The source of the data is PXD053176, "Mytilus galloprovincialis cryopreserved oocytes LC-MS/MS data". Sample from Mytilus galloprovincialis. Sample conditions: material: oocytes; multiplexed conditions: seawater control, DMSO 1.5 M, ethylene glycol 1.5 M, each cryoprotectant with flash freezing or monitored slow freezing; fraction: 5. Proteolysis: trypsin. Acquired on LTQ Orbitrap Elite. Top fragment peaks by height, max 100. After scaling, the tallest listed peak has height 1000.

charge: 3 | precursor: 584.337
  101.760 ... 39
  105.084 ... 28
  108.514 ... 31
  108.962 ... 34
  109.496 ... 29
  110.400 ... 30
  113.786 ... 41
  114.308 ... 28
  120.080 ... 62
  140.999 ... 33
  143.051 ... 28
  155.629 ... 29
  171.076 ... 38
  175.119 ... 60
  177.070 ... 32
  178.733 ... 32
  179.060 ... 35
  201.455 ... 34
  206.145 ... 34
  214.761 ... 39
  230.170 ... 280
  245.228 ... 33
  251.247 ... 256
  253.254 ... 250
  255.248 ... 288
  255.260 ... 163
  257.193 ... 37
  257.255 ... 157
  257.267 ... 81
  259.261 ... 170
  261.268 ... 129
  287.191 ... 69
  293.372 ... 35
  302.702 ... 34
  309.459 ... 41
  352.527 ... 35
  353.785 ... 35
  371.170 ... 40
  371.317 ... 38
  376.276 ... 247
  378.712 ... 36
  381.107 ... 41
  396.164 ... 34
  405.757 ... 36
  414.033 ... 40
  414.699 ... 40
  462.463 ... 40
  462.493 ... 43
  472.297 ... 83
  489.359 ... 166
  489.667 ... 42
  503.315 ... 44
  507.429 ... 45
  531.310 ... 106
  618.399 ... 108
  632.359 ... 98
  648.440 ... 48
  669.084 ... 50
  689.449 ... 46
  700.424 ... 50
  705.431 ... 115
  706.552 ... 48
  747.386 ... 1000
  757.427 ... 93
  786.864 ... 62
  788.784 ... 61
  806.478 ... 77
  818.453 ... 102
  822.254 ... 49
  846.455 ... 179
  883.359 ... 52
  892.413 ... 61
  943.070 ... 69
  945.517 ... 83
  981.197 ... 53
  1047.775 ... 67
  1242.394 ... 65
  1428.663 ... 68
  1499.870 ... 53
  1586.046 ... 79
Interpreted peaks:
ion	m/z
y1 +K(tmt)	376.276
y2 +L	489.359
y3 +E	618.399
y4 +S	705.431
y5 +T	806.478
b1 +(tmt)-G	287.191
b3 +PF	531.310
b4 +T	632.359
b5 +D	747.386
b6 +V	846.455
b7 +V	945.517
a3	503.315
a6	818.453
Imm-F	120.080
intact tag	230.170
Rank 1: (tmt)-GPFTDVVTSELK(tmt)
Certainty: firm
Chemical formula: C74[13C]8H133N15[15N]2O24
Calculated mass: 1749.9918 Da
Matched intensity: 40%
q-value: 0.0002
Neutral mass: 1749.989 Da
Residues whose order the peaks leave open: P2-F3